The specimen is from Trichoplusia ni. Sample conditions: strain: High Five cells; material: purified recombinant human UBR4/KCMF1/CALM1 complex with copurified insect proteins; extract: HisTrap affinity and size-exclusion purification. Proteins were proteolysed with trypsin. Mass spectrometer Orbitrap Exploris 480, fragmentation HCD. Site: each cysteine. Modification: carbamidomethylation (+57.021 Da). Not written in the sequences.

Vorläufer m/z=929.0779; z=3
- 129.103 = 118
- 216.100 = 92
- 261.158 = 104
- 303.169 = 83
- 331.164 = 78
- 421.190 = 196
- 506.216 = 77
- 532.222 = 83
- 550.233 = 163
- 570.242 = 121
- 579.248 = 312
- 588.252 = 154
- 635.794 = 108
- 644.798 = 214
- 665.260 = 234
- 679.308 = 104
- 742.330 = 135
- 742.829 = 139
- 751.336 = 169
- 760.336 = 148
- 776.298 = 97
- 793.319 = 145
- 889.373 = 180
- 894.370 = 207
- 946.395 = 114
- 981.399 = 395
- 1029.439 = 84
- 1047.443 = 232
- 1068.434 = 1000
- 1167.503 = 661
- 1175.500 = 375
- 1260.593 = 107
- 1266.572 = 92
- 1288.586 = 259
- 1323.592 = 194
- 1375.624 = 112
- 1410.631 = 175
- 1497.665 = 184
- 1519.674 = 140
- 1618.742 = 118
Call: GGTAESRDDGTQLSSGVVSSTQDECNK
Match probability: 99%
Competing matches: none found
Molecular formula: C107H177N35O50S
Calculated mass: 2784.2104 Da
Mass error: +0.5 ppm
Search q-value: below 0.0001
Protein match: Ankyrin repeat domain-containing protein 11 isoform X1 (LOC113494010, A0A7E5VHW3)
Residues: 238-264
Species: Trichoplusia ni
Observed mass: 2784.212 Da
Order taken from the database: G1-T3, A4-D9, N26-K27
Identified fragments:
- 129.103 = 118 y1-H2O+
- 216.100 = 92 b3+
- 261.158 = 104 y2+
- 303.169 = 83 none
- 331.164 = 78 internal SSGV
- 421.190 = 196 y3+
- 506.216 = 77 none
- 532.222 = 83 y4-H2O+
- 550.233 = 163 y4+
- 570.242 = 121 none
- 579.248 = 312 b12-H2O++
- 588.252 = 154 b12++
- 635.794 = 108 b13-H2O++
- 644.798 = 214 b13++
- 665.260 = 234 y5+
- 679.308 = 104 b14-H2O++
- 742.330 = 135 none
- 742.829 = 139 none
- 751.336 = 169 b16-H2O++
- 760.336 = 148 b16++
- 776.298 = 97 y6-NH3+
- 793.319 = 145 y6+
- 889.373 = 180 b9+
- 894.370 = 207 y7+
- 946.395 = 114 b10+
- 981.399 = 395 y8+
- 1029.439 = 84 b11-H2O+
- 1047.443 = 232 b11+
- 1068.434 = 1000 y9+
- 1167.503 = 661 y10+
- 1175.500 = 375 b12+
- 1260.593 = 107 a13+
- 1266.572 = 92 y11+
- 1288.586 = 259 b13+
- 1323.592 = 194 y12+
- 1375.624 = 112 b14+
- 1410.631 = 175 y13+
- 1497.665 = 184 y14+
- 1519.674 = 140 b16+
- 1618.742 = 118 b17+